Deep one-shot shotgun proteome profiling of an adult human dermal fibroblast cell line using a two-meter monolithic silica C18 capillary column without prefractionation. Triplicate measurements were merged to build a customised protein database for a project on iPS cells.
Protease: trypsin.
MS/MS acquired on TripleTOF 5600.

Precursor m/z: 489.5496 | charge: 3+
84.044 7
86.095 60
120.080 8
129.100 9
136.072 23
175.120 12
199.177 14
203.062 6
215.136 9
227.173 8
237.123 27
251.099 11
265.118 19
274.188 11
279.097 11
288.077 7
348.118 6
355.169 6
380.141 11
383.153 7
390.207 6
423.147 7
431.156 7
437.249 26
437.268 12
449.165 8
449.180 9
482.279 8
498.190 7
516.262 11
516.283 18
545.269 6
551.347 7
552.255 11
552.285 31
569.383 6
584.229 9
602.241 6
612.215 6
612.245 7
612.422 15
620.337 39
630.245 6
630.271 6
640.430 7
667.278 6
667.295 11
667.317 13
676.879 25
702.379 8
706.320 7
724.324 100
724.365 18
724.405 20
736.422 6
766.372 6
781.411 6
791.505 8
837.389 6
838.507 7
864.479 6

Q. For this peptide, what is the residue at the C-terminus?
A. Arginine, R.

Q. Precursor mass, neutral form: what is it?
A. Neutral mass: 1465.627 Da; formula: (m/z − 1.00728) × 3.

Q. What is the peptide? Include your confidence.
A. TYDSYLGDDYVR
Assignment confidence: confident
Close rivals: none in contention

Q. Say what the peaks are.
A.
175.120 y1+
274.188 y2+
437.249 y3+
552.285 y4+
667.295 y5+
724.324 y6+
265.118 b2+
380.141 b3+
630.245 b5+
706.320 y6-H2O+
449.165 b4-H2O+
237.123 a2+
279.097 internal YD
86.095 Imm-L/I

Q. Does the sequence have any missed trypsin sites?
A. No, none.

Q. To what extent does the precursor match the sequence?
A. The m/z should be 489.5527 in theory, so the error is -6.2 ppm.